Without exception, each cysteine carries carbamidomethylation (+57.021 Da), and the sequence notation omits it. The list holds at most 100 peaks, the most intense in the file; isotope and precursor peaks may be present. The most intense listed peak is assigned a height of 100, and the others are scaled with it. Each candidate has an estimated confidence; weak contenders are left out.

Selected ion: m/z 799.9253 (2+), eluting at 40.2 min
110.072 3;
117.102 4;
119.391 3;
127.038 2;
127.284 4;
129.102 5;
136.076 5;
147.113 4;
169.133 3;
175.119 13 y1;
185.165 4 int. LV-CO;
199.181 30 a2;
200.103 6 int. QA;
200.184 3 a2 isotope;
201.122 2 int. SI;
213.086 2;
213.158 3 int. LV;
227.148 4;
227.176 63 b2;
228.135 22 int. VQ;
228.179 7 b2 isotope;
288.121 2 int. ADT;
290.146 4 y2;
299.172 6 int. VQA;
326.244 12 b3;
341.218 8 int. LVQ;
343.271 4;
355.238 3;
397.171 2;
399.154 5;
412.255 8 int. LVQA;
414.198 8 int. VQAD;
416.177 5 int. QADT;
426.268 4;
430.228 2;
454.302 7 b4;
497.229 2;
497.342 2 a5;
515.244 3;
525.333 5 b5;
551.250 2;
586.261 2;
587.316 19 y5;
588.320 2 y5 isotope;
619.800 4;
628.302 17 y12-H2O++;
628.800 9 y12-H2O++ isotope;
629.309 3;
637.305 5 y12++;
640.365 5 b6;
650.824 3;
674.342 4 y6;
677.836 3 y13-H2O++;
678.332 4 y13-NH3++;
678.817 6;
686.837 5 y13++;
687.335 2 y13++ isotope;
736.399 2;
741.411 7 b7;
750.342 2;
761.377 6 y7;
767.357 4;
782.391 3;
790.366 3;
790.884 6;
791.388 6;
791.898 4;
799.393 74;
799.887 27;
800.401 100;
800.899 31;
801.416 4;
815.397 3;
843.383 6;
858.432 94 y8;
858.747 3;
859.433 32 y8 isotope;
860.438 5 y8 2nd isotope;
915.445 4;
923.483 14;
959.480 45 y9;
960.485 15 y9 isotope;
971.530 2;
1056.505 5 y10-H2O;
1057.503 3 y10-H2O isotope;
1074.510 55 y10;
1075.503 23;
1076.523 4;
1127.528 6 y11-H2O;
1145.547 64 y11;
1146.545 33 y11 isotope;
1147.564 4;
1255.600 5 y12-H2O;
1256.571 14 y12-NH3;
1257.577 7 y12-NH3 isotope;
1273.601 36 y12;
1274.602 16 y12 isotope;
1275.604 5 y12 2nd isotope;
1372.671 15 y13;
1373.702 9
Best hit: ILVQADTPSSPSIDR
Confidence: almost certain, 99%
Modified residues: none
Chemical formula: C68H115N19O25
Monoisotopic mass: 1597.8312 Da
Mass error: +3.1 ppm
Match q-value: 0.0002
Species: Mus musculus
Precursor neutral mass: 1597.836 Da
Peptide ends: one end was not made by the enzyme
Stretches of unproven order: P11-I13

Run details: The sample derives from Mus musculus. Experimental condition: material: primary myoblasts; genotype: floxed control (Tnf flox); time: 2 days differentiation; extract: cytoplasmic protein fraction. Protein digestion was performed with trypsin. Acquisition: HCD on Orbitrap Exploris 480.